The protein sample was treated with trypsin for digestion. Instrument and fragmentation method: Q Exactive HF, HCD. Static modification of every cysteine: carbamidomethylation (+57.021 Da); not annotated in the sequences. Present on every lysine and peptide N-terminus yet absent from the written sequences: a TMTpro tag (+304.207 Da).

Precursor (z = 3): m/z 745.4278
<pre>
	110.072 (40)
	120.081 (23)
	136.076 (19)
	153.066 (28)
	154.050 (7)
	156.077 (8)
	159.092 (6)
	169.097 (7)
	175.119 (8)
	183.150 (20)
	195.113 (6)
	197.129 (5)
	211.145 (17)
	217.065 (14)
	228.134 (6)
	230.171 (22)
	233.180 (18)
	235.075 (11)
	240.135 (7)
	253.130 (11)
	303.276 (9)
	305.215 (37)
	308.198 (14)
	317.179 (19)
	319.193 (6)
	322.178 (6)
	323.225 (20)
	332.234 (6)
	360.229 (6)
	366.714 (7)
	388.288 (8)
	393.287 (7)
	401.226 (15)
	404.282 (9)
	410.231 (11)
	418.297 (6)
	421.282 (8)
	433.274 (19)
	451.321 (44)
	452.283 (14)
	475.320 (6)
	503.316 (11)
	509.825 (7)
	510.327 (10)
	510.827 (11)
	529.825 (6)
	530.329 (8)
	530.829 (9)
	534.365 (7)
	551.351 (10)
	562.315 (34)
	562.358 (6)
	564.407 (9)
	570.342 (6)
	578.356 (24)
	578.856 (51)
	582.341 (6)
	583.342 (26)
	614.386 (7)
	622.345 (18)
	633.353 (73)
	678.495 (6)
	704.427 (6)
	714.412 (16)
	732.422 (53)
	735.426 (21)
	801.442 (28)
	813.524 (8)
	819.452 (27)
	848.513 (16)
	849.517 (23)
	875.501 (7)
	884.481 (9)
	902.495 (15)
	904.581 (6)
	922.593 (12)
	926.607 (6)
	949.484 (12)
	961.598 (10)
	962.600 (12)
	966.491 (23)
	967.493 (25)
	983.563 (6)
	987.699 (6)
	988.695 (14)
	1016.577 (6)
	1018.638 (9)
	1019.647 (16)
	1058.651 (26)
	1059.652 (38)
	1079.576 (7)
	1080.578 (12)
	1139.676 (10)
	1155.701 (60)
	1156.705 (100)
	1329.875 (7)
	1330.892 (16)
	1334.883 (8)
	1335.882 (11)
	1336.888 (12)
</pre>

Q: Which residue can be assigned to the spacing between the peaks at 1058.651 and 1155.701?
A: Subtraction gives 97.050, which matches the residue mass of proline (P) (97.053).

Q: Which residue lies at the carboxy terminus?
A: Histidine (H).

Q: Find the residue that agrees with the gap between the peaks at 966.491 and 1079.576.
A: The residue mass of leucine or isoleucine (L/I) is 113.084, which matches the gap of 113.085.

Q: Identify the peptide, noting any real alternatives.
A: QEAVSM[Oxidation]IPPLLLNVRPH (prob. 99%)

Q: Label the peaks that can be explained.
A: y1 = 156.077 | y2 = 253.130 | y5 = 622.345 | y6 = 735.426 | y7 = 848.513 | y8 = 961.598 | y9 = 1058.651 | y9^2 = 529.825 | y10 = 1155.701 | y10^2 = 578.356 | b1 = 433.274 | b2 = 562.315 | b3 = 633.353 | b4 = 732.422 | b5 = 819.452 | b6 = 966.491 | b7 = 1079.576 | b4-H2O = 714.412 | b5-H2O = 801.442 | b6-CH4SO = 902.495 | a4 = 704.427 | internal IPP = 308.198 | internal IPPL = 421.282 | internal PPLLL = 534.365 | immonium H = 110.072 | whole tag = 305.215 | y9^2+i = 530.329 | y9^2+2i = 530.829 | y8+i = 962.600 | b6+i = 967.493

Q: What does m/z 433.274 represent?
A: The peak at m/z 433.274 is the ion b1, which here means the first residue (Q), charge 1+.

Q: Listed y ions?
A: y1, y2, y5, y6, y7, y8, y9 and y10.

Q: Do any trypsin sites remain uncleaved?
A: Zero.